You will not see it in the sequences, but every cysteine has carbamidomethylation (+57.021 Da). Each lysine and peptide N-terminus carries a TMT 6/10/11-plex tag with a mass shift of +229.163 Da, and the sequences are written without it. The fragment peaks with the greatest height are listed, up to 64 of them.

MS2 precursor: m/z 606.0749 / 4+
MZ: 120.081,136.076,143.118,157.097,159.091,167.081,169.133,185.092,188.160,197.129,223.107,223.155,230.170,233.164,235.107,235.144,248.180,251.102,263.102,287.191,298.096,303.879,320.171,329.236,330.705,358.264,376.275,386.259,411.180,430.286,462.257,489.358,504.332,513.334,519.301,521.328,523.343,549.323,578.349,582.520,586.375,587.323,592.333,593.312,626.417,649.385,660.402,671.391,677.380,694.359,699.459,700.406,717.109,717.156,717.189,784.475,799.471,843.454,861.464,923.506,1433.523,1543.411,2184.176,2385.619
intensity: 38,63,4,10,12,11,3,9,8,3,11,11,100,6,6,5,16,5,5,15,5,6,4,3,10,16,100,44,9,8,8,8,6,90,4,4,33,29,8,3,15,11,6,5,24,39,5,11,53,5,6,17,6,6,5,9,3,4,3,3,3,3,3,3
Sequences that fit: {"GVYGAPSYVDFLCHIHK": "99%"}
Molecular formula: C107[13C]8H171N25[15N]2O28S | Calculated mass: 2420.2717 Da | Share of listed intensity explained: 72% | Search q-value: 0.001 | Order not shown by the fragments: G4-A5, P6-S7, Y8-D10, F11-L12, C13-H14
Interpreted peaks: immonium F = 120.081, immonium Y = 136.076, internal PS-CO = 157.097, internal PS-H2O = 167.081, internal PS = 185.092, internal SY-CO = 223.107, whole tag = 230.170, internal DF-CO = 235.107, internal SY = 251.102, internal DF = 263.102, b1 = 287.191, internal CH = 298.096, a2 = 358.264, y1 = 376.275, b2 = 386.259, internal LCH = 411.180, y5++ = 462.257, y2 = 513.334, a3 = 521.328, b3 = 549.323, y7++ = 592.333, y3 = 626.417, a5 = 649.385, b5 = 677.380, b7-H2O = 843.454, b7 = 861.464, y5 = 923.506

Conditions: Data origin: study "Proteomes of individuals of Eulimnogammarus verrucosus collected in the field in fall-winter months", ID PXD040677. Protease for the digest: trypsin. Spectra from Q Exactive HF. Note that fragments of known charge are reported as if singly charged.